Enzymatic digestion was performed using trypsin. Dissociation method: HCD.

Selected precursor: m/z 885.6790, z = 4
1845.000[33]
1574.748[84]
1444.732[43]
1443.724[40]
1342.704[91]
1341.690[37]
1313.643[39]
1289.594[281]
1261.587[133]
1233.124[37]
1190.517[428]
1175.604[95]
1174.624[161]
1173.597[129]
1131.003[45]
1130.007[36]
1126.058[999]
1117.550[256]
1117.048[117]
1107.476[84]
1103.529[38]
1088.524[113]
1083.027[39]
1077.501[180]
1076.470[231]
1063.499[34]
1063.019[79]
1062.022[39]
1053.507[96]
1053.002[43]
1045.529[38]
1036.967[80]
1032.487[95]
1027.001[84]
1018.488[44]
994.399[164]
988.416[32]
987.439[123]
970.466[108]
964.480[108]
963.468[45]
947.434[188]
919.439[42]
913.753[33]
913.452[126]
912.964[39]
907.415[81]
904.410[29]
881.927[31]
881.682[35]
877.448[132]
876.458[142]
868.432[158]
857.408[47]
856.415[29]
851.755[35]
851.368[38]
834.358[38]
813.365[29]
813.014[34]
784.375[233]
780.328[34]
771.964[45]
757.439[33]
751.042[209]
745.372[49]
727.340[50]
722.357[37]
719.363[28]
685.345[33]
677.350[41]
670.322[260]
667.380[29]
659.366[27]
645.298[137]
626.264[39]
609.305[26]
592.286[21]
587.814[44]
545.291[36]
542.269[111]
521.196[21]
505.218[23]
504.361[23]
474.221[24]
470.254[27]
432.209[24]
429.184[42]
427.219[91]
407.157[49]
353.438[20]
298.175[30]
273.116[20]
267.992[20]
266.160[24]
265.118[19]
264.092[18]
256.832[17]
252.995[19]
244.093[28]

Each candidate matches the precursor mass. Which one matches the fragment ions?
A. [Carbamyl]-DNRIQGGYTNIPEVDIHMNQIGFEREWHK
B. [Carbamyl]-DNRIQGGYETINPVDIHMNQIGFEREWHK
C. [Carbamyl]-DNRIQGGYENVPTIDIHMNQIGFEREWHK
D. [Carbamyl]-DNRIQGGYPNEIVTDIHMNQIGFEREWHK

Candidate C.

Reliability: 0.99
Labelled peaks: 244.09 = int. EN, 266.16 = y2-H2O, 298.18 = int. VPT, 407.16 = int. YEN, 427.22 = int. PTID, 429.18 = b3, 470.25 = y3, 474.22 = b8 2+, 542.27 = b4, 645.30 = b11 2+, 670.32 = b5, 722.36 = y11 2+, 727.34 = b6, 751.04 = y18 3+, 784.38 = b7, 856.42 = y13 2+, 912.96 = y14 2+, 919.44 = y22 3+, 947.43 = b8, 970.47 = y15 2+, 1018.49 = y16-NH3 2+, 1027.00 = y16 2+, 1076.47 = b9, 1088.52 = y8, 1117.05 = y18-H2O 2+, 1117.55 = y18-NH3 2+, 1126.06 = y18 2+, 1175.60 = y19 2+, 1190.52 = b10, 1261.59 = a11, 1289.59 = b11, 1443.72 = y11, 1444.73 = y11 13C, 1574.75 = y12